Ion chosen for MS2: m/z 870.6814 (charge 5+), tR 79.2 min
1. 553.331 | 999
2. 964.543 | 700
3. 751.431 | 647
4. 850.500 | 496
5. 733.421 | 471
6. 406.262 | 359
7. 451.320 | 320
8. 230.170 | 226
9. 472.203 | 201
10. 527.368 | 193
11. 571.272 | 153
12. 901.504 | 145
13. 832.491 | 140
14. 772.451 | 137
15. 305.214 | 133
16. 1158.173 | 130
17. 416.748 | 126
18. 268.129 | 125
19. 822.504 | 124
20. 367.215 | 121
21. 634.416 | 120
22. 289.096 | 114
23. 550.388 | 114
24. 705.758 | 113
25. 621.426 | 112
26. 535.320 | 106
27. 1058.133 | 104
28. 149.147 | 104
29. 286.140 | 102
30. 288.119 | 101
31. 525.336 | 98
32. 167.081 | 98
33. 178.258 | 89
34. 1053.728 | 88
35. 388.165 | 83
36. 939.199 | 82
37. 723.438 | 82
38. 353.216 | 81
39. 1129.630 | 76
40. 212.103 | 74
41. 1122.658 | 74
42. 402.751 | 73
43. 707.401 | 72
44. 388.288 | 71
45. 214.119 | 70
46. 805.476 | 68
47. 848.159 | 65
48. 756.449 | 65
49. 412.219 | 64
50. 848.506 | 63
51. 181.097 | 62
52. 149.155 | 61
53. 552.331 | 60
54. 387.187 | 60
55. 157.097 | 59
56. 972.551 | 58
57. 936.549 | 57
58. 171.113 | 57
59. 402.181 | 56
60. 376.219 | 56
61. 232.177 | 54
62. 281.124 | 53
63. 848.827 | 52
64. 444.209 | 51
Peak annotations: {"553.331": "b2", "964.543": "b6", "751.431": "b4", "850.500": "b5", "733.421": "b4-H2O", "406.262": "b1", "451.320": "y1", "472.203": "int(PSTGE)", "527.368": "y4 2+", "571.272": "int(PSTGEV)", "901.504": "y16 3+", "832.491": "b5-H2O", "772.451": "y13 3+", "305.214": "whole tag", "1158.173": "y13 2+", "268.129": "int(PST-H2O)", "822.504": "a5", "634.416": "y6 2+", "289.096": "int(C[Carbamidomethyl]Q)", "550.388": "y2", "705.758": "y11 3+", "621.426": "y3", "535.320": "b2-H2O", "1058.133": "y11 2+", "286.140": "int(PST)", "288.119": "int(TGE)", "525.336": "a2", "1053.728": "y4", "388.165": "int(C[Carbamidomethyl]QV)", "939.199": "y17 3+", "723.438": "a4", "212.103": "int(NP)", "1122.658": "y12 2+", "214.119": "int(VN)", "805.476": "y14 3+", "848.159": "y15 3+", "756.449": "y8 2+", "412.219": "int(PTVN)", "387.187": "int(TGEV)", "936.549": "a6", "171.113": "int(VA)", "402.181": "int(IC[Carbamidomethyl]Q)"}
Top hit: [TMTpro]-TFPTVNPSTGEVIC[Carbamidomethyl]QVAEGNK[TMTpro]EDVDK[TMTpro]AVK[TMTpro], probability 0.99
Monoisotopic mass: 4348.3731 Da; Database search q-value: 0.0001; Taxon: Mus musculus; Observed mass: 4348.371 Da

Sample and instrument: The sample comes from Mus musculus. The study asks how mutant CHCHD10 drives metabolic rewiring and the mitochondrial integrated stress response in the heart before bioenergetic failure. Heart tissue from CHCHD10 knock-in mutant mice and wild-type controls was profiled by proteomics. Recorded for this sample: material: heart. The peptides come from proteins digested with trypsin. Instrument and fragmentation method: Orbitrap Fusion Lumos, HCD.